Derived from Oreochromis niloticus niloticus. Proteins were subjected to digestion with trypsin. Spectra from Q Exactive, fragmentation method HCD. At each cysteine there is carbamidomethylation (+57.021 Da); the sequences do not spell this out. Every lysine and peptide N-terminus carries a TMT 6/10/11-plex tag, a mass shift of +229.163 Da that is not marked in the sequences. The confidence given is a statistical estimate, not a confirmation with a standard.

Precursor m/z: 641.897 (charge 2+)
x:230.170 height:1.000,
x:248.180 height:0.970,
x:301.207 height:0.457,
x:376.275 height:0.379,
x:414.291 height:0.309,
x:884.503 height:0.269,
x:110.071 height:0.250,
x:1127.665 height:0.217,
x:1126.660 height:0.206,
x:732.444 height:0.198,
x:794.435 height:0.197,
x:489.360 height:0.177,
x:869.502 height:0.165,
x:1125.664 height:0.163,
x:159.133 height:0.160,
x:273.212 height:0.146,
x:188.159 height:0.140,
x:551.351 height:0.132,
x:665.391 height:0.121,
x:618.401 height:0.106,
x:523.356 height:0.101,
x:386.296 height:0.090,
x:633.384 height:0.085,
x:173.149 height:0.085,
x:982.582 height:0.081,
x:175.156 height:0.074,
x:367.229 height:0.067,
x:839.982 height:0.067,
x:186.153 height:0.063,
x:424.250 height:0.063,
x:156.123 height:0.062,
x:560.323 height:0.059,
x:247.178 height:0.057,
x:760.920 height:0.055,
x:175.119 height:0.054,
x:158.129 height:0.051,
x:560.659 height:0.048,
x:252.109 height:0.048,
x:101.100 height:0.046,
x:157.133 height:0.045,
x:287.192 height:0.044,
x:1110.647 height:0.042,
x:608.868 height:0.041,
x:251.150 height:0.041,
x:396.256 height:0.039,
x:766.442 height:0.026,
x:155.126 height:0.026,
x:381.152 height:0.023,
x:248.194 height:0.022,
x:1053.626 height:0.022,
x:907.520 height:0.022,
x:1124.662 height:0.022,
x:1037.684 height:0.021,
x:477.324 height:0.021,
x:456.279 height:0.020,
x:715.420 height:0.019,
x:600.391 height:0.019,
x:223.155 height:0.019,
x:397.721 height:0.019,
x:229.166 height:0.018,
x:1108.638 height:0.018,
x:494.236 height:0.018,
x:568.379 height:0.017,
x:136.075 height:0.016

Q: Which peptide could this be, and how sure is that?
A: ALHNEIK
Confidence: confident, 99%

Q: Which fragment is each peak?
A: 110.071 is immonium H, 223.155 is internal LH-CO, 230.170 is intact tag, 251.150 is internal LH, 252.109 is internal HN, 273.212 is a1, 301.207 is b1, 376.275 is y1, 381.152 is internal HNE, 386.296 is a2, 397.721 is b5++, 414.291 is b2, 489.360 is y2, 494.236 is internal LHNE, 523.356 is a3, 551.351 is b3, 600.391 is y3-H2O, 618.401 is y3, 633.384 is parent-NH3++, 665.391 is b4, 715.420 is y4-NH3, 732.444 is y4, 766.442 is a5, 794.435 is b5, 869.502 is y5, 907.520 is b6, 982.582 is y6

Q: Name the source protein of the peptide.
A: Desmoplakin a (DSP, I3JTG4), residues 940 to 946.

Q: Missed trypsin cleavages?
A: No missed cleavages.